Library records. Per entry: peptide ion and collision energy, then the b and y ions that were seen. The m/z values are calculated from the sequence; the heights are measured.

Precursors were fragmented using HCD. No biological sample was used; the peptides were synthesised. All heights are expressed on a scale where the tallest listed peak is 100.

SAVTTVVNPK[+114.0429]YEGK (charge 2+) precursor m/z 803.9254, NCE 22
147.113,"3.0" (y1);
159.076,"4.0" (b2);
204.134,"9.0" (y2);
258.145,"13.0" (b3);
333.177,"4.0" (y3);
359.193,"17.0" (b4);
460.240,"10.0" (b5);
496.240,"6.0" (y4);
559.309,"21.0" (b6);
624.833,"5.0" (y10++);
658.377,"20.0" (b7);
675.357,"32.0" (y11++);
724.891,"18.0" (y12++);
738.378,"3.0" (y5);
760.409,"3.0" (y13++);
772.420,"11.0" (b8);
835.431,"45.0" (y6);
949.474,"67.0" (y7);
1048.542,"100.0" (y8);
1111.611,"5.0" (b10);
1147.611,"30.0" (y9);
1248.658,"31.0" (y10);
1274.674,"3.0" (b11);
1349.706,"25.0" (y11);
1403.717,"6.0" (b12)

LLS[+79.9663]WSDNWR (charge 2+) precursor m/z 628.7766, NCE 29
175.119,"20.0" (y1);
227.175,"47.0" (b2);
361.198,"17.0" (y2);
394.174,"28.0" (b3);
475.241,"27.0" (y3);
590.268,"27.0" (y4);
677.300,"100.0" (y5);
863.379,"67.0" (y6);
1030.378,"75.0" (y7)

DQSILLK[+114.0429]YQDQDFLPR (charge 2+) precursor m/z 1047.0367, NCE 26
175.119,"5.0" (y1);
244.093,"11.0" (b2);
272.172,"60.0" (y2);
331.125,"13.0" (b3);
385.256,"20.0" (y3);
444.209,"21.0" (b4);
532.324,"19.0" (y4);
557.293,"36.0" (b5);
647.351,"14.0" (y5);
670.377,"25.0" (b6);
712.352,"9.0" (y10++);
768.894,"12.0" (y11++);
775.410,"21.0" (y6);
825.436,"30.0" (y12++);
881.978,"11.0" (y13++);
890.437,"29.0" (y7);
912.515,"35.0" (b7);
925.494,"20.0" (y14++);
989.523,"8.0" (y15++);
1018.495,"44.0" (y8);
1075.578,"13.0" (b8);
1181.559,"100.0" (y9);
1203.637,"6.0" (b9);
1318.664,"8.0" (b10);
1423.696,"70.0" (y10);
1536.781,"34.0" (y11);
1561.749,"4.0" (b12);
1649.865,"30.0" (y12);
1821.902,"8.0" (b14)

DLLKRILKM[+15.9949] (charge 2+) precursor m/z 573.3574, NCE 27
166.053,"36.0" (y1);
229.118,"17.0" (b2);
294.148,"24.0" (y2);
342.202,"4.0" (b3);
402.760,"7.0" (y6++);
407.232,"5.0" (y3);
426.787,"2.0" (b7++);
459.302,"24.0" (y7++);
490.834,"100.0" (b8++);
515.844,"36.0" (y8++);
520.316,"2.0" (y4);
626.398,"4.0" (b5);
676.417,"12.0" (y5);
739.482,"7.0" (b6);
804.512,"19.0" (y6);
852.567,"31.0" (b7);
917.596,"14.0" (y7);
980.661,"28.0" (b8)

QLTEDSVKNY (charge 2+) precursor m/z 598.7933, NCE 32
182.081,"38.0" (y1);
242.150,"41.0" (b2);
296.124,"52.0" (y2);
343.198,"14.0" (b3);
424.219,"100.0" (y3);
472.240,"2.0" (b4);
478.222,"2.0" (y8++);
508.256,"11.0" (b9++);
523.287,"12.0" (y4);
587.267,"2.0" (b5);
610.320,"20.0" (y5);
674.299,"6.0" (b6);
725.346,"29.0" (y6);
773.368,"3.0" (b7);
854.389,"14.0" (y7);
955.437,"34.0" (y8);
1015.505,"2.0" (b9);
1068.521,"5.0" (y9)

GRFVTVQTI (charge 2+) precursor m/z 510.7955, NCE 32
132.102,"35.0" (y1);
214.130,"5.0" (b2);
233.150,"68.0" (y2);
281.161,"5.0" (b5++);
330.695,"4.0" (b6++);
361.208,"7.0" (y3);
394.724,"2.0" (b7++);
445.248,"3.0" (b8++);
460.267,"16.0" (b4);
561.324,"57.0" (y5);
660.383,"92.0" (b6);
788.441,"100.0" (b7);
889.489,"17.0" (b8)

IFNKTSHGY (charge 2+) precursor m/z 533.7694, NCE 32
182.081,"10.0" (y1);
239.103,"22.0" (y2);
261.160,"39.0" (b2);
346.672,"4.0" (y6++);
375.203,"7.0" (b3);
376.162,"37.0" (y3);
403.693,"34.0" (y7++);
414.722,"8.0" (b7++);
443.233,"8.0" (b8++);
463.194,"24.0" (y4);
477.227,"91.0" (y8++);
503.298,"2.0" (b4);
564.241,"47.0" (y5);
604.345,"3.0" (b5);
691.377,"2.0" (b6);
692.336,"37.0" (y6);
806.379,"100.0" (y7);
828.436,"5.0" (b7);
953.448,"51.0" (y8)

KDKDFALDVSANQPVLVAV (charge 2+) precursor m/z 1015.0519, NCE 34
118.086,"11.7" (y1);
189.123,"38.3" (y2);
244.129,"18.3" (b2);
288.192,"5.0" (y3);
372.224,"15.0" (b3);
487.251,"18.3" (b4);
516.772,"8.3" (b9++);
560.288,"10.0" (b10++);
595.806,"6.7" (b11++);
597.397,"15.0" (y6);
634.320,"33.3" (b5);
652.828,"31.7" (b12++);
705.357,"56.7" (b6);
716.857,"100.0" (b13++);
765.383,"48.3" (b14++);
814.918,"51.7" (b15++);
818.441,"73.3" (b7);
871.460,"33.3" (b16++);
920.994,"8.3" (b17++);
933.468,"68.3" (b8);
1032.536,"68.3" (b9);
1119.568,"20.0" (b10);
1190.605,"23.3" (b11);
1304.648,"16.7" (b12);
1432.707,"25.0" (b13)

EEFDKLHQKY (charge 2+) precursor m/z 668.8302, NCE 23
182.081,"1.0" (y1);
259.092,"13.0" (b2);
310.176,"20.0" (y2);
406.161,"2.0" (b3);
408.740,"2.0" (y6++);
438.235,"12.0" (y3);
514.246,"4.0" (b8++);
521.188,"6.0" (b4);
539.788,"34.0" (y8++);
575.294,"16.0" (y4);
578.293,"100.0" (b9++);
604.309,"18.0" (y9++);
649.283,"3.0" (b5);
688.378,"9.0" (y5);
762.367,"9.0" (b6);
816.473,"14.0" (y6);
899.426,"19.0" (b7);
931.500,"9.0" (y7);
1027.484,"20.0" (b8);
1078.568,"13.0" (y8)

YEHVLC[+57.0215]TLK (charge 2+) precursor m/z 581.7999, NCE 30
147.113,"18.0" (y1);
260.197,"6.0" (y2);
293.113,"7.0" (b2);
361.245,"4.0" (y3);
430.172,"27.0" (b3);
435.747,"100.0" (y7++);
500.268,"13.0" (y8++);
521.275,"9.0" (y4);
529.241,"10.0" (b4);
634.359,"35.0" (y5);
642.325,"7.0" (b5);
733.428,"31.0" (y6);
802.355,"3.0" (b6);
870.487,"27.0" (y7);
903.403,"5.0" (b7);
999.529,"4.0" (y8);
1016.487,"2.0" (b8)

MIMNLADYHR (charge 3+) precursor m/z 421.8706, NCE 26
156.593,"3.0" (y2++);
175.119,"25.0" (y1);
238.124,"17.0" (y3++);
245.132,"41.0" (b2);
295.638,"4.0" (y4++);
312.178,"20.0" (y2);
331.156,"9.0" (y5++);
376.172,"3.0" (b3);
387.698,"17.0" (y6++);
444.720,"21.0" (y7++);
475.241,"45.0" (y3);
490.215,"8.0" (b4);
510.240,"55.0" (y8++);
545.246,"3.0" (b9++);
566.782,"16.0" (y9++);
590.268,"91.0" (y4);
603.299,"8.0" (b5);
661.305,"100.0" (y5);
774.389,"58.0" (y6);
888.432,"61.0" (y7);
1019.473,"7.0" (y8)

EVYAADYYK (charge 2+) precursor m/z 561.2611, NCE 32
147.113,"18.0" (y1);
229.118,"28.0" (b2);
310.176,"40.0" (y2);
392.182,"3.0" (b3);
447.206,"6.0" (y7++);
473.239,"39.0" (y3);
588.266,"30.0" (y4);
659.304,"89.0" (y5);
730.341,"100.0" (y6);
893.404,"83.0" (y7);
992.472,"2.0" (y8)